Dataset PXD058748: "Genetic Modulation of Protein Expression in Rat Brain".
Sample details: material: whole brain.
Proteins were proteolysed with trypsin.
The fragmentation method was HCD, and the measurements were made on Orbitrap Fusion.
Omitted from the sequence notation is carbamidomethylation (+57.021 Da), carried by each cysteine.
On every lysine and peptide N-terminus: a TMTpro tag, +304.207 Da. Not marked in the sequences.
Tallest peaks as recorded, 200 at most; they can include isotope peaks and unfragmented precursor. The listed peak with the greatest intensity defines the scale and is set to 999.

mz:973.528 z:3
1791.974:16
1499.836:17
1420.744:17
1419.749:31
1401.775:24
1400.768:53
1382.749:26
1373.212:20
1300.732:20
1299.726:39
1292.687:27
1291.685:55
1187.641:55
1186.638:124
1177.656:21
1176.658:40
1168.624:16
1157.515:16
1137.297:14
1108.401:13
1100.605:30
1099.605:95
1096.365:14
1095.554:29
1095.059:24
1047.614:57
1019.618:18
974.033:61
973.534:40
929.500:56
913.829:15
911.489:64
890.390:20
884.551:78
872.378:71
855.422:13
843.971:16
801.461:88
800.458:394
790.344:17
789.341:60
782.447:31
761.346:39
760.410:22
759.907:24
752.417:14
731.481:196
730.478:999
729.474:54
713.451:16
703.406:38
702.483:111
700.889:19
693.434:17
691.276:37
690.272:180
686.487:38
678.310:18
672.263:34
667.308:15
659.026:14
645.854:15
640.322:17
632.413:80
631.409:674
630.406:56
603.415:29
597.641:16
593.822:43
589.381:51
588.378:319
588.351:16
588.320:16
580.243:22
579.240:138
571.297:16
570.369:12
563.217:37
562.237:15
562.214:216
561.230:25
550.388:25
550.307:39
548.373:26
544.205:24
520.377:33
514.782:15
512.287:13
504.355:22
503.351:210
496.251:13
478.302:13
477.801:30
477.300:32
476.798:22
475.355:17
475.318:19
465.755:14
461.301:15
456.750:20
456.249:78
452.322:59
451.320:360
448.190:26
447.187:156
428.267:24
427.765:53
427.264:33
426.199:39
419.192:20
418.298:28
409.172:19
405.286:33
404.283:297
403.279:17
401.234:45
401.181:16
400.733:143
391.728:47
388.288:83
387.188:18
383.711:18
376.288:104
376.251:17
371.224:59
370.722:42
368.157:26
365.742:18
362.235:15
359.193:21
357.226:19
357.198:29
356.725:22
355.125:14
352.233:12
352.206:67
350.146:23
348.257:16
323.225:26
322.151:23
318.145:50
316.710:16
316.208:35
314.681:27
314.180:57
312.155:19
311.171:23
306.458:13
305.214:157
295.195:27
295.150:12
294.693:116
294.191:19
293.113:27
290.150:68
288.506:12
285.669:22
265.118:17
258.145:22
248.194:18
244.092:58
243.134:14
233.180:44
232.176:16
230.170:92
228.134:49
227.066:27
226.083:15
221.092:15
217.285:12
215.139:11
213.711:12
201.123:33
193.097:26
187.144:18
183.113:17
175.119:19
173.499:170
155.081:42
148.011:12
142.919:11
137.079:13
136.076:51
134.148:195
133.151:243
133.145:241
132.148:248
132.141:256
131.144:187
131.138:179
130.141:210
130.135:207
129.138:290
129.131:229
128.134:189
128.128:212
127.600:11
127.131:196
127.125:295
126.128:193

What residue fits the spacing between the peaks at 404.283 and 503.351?
The gap amounts to 99.068; the matching residue is valine (V) at residue mass 99.068.

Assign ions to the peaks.
451.320 is y1 +K, 588.378 is y2 +H, 294.693 is y2^2+, 703.406 is y3 +D, 352.206 is y3^2+, 800.458 is y4 +P, 400.733 is y4^2+, 929.500 is y5 +E, 1099.605 is y7 +GL, 550.307 is y7^2+, 1186.638 is y8 +S, 593.822 is y8^2+, 1299.726 is y9 +I, 1400.768 is y10 +T, 700.889 is y10^2+, 1499.836 is y11 +V, 1095.059 is y17^2+, 404.283 is b1 +V, 503.351 is b2 +V, 631.409 is b3 +Q, 730.478 is b4 +V, 884.551 is b6 +PG, 1047.614 is b7 +Y, 1176.658 is b8 +E, 1291.685 is b9 +D, 1419.749 is b10 +Q, 570.369 is y2-H2O, 782.447 is y4-H2O, 391.728 is y4-H2O^2+, 911.489 is y5-H2O, 456.249 is y5-H2O^2+, 1168.624 is y8-H2O, 1382.749 is y10-H2O, 713.451 is b4-NH3, 376.288 is a1, 475.355 is a2, 603.415 is a3, 702.483 is a4, 1019.618 is a7, 973.534 is precursor^3+, 155.081 is internal PG, 183.113 is internal VT-H2O, 187.144 is internal TI-CO, 193.097 is internal GY-CO, 201.123 is internal VT, 215.139 is internal TI, 221.092 is internal GY, 228.134 is internal VQ, 243.134 is internal LE, 244.092 is internal DQ, 258.145 is internal ISG, 265.118 is internal YE-CO, 293.113 is internal YE, 318.145 is internal PGY, 350.146 is internal PDH, 359.193 is internal TISG, 387.188 is internal SGLE, 447.187 is internal PGYE, 562.214 is internal PGYED, 690.272 is internal PGYEDQ, 136.076 is immonium Y, 305.214 is whole tag, 126.128 is tag reporter, 127.125 is tag reporter, 127.131 is tag reporter, 128.128 is tag reporter, 128.134 is tag reporter, 129.131 is tag reporter, 129.138 is tag reporter, 130.135 is tag reporter, 130.141 is tag reporter, 131.138 is tag reporter, 131.144 is tag reporter, 132.141 is tag reporter, 132.148 is tag reporter, 133.145 is tag reporter, 133.151 is tag reporter, 134.148 is tag reporter, 137.079 is immonium Y isotope, 295.195 is y2^2+ isotope, 401.234 is y4^2+ isotope, 405.286 is b1 isotope, 448.190 is internal PGYE isotope, 452.322 is y1 isotope, 456.750 is y5-H2O^2+ isotope, 504.355 is b2 isotope, 563.217 is internal PGYED isotope, 589.381 is y2 isotope, 632.413 is b3 isotope, 691.276 is internal PGYEDQ isotope, 731.481 is b4 isotope, 801.461 is y4 isotope, 1095.554 is y17^2+ isotope, 1100.605 is y7 isotope, 1177.656 is b8 isotope, 1187.641 is y8 isotope, 1292.687 is b9 isotope, 1300.732 is y9 isotope, 1401.775 is y10 isotope, 1420.744 is b10 isotope

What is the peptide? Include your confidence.
* VVQVPGYEDQVTISGLEPDHK [0.99]

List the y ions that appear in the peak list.
y1, y2, y3, y4, y5, y7, y8, y9, y10, y11 and y17.

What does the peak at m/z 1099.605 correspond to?
m/z 1099.605 is labelled y7, which refers to the last 7 residues (GLEPDHK), charge 1+.

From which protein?
Tenascin XB (Tnxb, A0A8I6AJ44), residues 3027 to 3047 (not unique: other genes encoding it, 2).